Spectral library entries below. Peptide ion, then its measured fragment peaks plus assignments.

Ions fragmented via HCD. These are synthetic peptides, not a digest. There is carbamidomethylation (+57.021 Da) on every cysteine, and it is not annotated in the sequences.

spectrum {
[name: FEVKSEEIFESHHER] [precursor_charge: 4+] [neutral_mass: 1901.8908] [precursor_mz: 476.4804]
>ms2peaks
110.072 11.2 = imm H
120.081 100.0 = imm F
129.103 38.4
175.119 12.6 = y1
183.113 2.9
186.091 3.8
189.087 4.5 = int(SE-CO)
201.123 6.4
212.103 2.4
213.627 8.5
215.139 3.7
217.082 9.0 = int(SE)
221.115 2.1 = y3(2+)
225.099 2.6 = int(SH)
228.171 2.6 = int(VK)
233.165 2.2
249.124 17.3 = a2
259.092 2.0 = int(EE)
267.110 1.9 = int(HE)
277.118 9.9 = b2
289.644 4.7 = y4(2+)
304.162 7.0 = y2
329.193 4.6
333.159 7.9 = y5(2+)
345.225 1.9
346.125 9.5 = int(SEE)
388.676 3.4 = y6-H2O(2+)
397.680 2.9 = y6(2+)
408.219 2.2
409.220 4.2
424.195 2.8 = y3-NH3
426.246 19.7
432.220 3.2
441.221 19.6 = y3
459.209 2.2 = int(SEEI)
471.215 10.3 = y7(2+)
492.296 2.8
509.914 2.0 = y12(3+)
527.759 2.5 = y8(2+)
531.288 3.1
554.306 3.7
578.279 8.2 = y4
583.267 2.0
583.363 2.2
593.343 2.7
611.327 8.0
648.293 2.7
652.375 2.5
665.313 16.7 = y5
670.391 4.2
676.383 3.6
678.357 4.0
700.318 4.2 = y11(2+)
764.363 2.1 = y12(2+)
776.349 2.3 = y6-H2O
790.420 6.1
794.355 12.6 = y6
815.416 1.9
854.416 1.9
931.501 5.5
941.423 15.0 = y7
974.543 2.2
1054.516 3.5 = y8
1183.547 1.9 = y9
}
Probability: 99%

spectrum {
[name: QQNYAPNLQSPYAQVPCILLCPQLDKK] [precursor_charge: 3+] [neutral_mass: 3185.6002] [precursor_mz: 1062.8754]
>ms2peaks
240.097 5.1 = b2-NH3
257.125 13.3 = b2
275.208 7.4 = y2
354.141 16.6 = b3-NH3
371.170 6.9 = b3
453.247 7.3 = int(PNLQ)
460.225 3.4
489.210 23.3
516.222 4.6 = b4-H2O
517.205 45.3 = b4-NH3
534.230 10.8 = b4
540.278 3.7 = int(PNLQS)
547.251 3.6
557.819 4.4 = y9(2+)
559.288 4.0 = int(PYAQV)
587.258 12.4 = b5-H2O
588.243 32.7 = b5-NH3
605.268 30.4 = b5
728.430 12.4 = y6
729.443 4.0
742.902 50.4 = y12(2+)
792.437 7.0 = y13(2+)
842.911 4.3
843.410 6.0
843.897 3.6
851.914 7.4
856.455 4.0 = y14(2+)
861.465 9.8
861.790 17.7
885.146 4.4
885.469 8.0
888.462 12.3 = y7
892.492 3.9
912.426 8.4 = b8-NH3
929.442 3.4 = b8
999.497 5.1
1001.538 7.2 = y8
1022.042 15.4 = y17(2+)
1040.492 4.2 = b9-NH3
1051.243 5.7
1051.526 12.3
1052.186 6.4
1056.876 76.7 = precursor-H2O(3+)
1058.517 4.4
1065.558 19.9 = y18(2+)
1098.556 8.8
1114.633 6.0 = y9
1121.568 4.3
1126.526 3.7 = b10-H2O
1127.516 6.8 = b10-NH3
1129.592 11.0 = y19(2+)
1130.578 8.4
1144.530 5.7 = b10
1186.130 5.1 = y20(2+)
1283.163 4.4 = y22-NH3(2+)
1291.683 100.0 = y22(2+)
1293.646 4.1
1327.201 26.9 = y23(2+)
1408.737 3.9 = y24(2+)
1409.237 11.3 = y24(2+) iso1
1465.760 11.1 = y25(2+)
1484.802 32.9 = y12
1685.824 4.9
1702.829 6.0 = b15
}
Probability: 99%

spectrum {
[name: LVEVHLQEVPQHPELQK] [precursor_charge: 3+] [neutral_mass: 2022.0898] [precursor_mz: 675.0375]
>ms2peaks
102.054 8.7 = imm E
110.071 93.3 = imm H
115.087 11.4
129.102 33.3 = y1-H2O
130.086 19.0 = y1-NH3
136.076 10.0
147.113 20.2 = y1
185.165 78.0 = a2
197.129 8.9 = int(VP)
213.159 47.4 = b2
223.155 15.7 = int(HL-CO)
226.119 16.3 = int(PQ)
227.103 25.7 = int(PE)
233.128 14.4
237.133 11.9 = int(VH)
242.149 22.1 = int(LQ)
251.150 24.5 = int(HL)
257.162 8.9 = y2-H2O
258.144 16.6 = y2-NH3
261.126 16.7
275.172 10.7 = y2
340.187 9.8 = int(PEL)
342.202 29.4 = b3
348.166 10.4 = int(EVH-H2O)
363.178 15.7 = int(PQH)
366.177 21.1 = int(EVH)
371.191 13.2 = int(LQE)
376.208 10.9 = y6(2+)
379.204 16.5
388.255 16.6 = y3
468.245 15.4 = int(PELQ)
479.260 11.7 = int(EVHL)
480.737 12.4
488.765 21.9 = y8(2+)
508.252 14.5 = int(HLQE)
538.305 8.9 = y9(2+)
550.331 15.9 = a5
578.329 25.2 = b5
579.323 12.5
589.283 11.7
607.323 32.1
614.351 100.0 = y5
691.409 20.7 = b6
700.348 9.2
702.358 15.9 = int(PQHPEL)
719.367 9.1
733.399 15.3 = y6-H2O
736.359 26.3
751.407 30.1 = y6
773.432 12.9
799.922 11.4
819.458 14.5
830.416 8.6
835.422 26.9
894.364 23.2
948.505 41.0 = b8
960.468 15.8
976.524 58.0 = y8
993.425 14.7
1047.597 25.9 = b9
1048.582 18.9
1060.526 8.9
1075.583 9.8 = y9
1317.715 10.1
}
Probability: 99%

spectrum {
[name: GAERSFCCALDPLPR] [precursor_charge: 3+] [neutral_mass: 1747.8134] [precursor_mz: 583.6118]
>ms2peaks
120.081 8.8 = imm F
129.103 10.5
133.043 13.1 = imm C(cam)
136.076 9.5
147.112 4.6
175.119 5.2 = y1
183.149 3.5
185.128 3.7 = int(AL)
199.181 7.7
201.122 4.5 = int(LD-CO)
227.175 3.7
229.118 3.5 = int(LD)
241.658 11.9 = y4(2+)
272.172 7.9 = y2
404.675 4.5 = b7(2+)
439.184 4.0
440.264 8.0
470.266 9.2
470.689 4.6
474.701 5.0
482.309 100.0 = y4
484.689 6.3 = b8(2+)
506.209 7.0
512.586 6.3
520.209 11.2 = b9(2+)
557.288 4.3
562.758 3.5
574.302 5.5
574.796 4.0
576.975 4.9
577.286 6.2
577.638 3.5
577.966 7.0
578.285 7.9
585.285 5.4
597.335 29.7 = y5
638.309 3.8
648.308 7.8 = b6
655.316 4.0
661.306 8.6
661.817 4.0
698.365 7.0
710.420 20.1 = y6
711.434 5.8
711.834 21.2
729.332 8.6
737.891 3.6
751.900 5.7
754.373 4.0
760.385 6.8
760.896 17.5
768.382 6.7
781.460 9.7 = y7
782.448 3.6
808.325 11.1
817.440 4.8
818.424 5.1
858.388 6.4
892.400 5.7
941.503 5.9
968.368 5.0 = b8
1011.414 3.9 = a9
1039.408 17.4 = b9
1267.524 3.6 = b11
}
Probability: 99%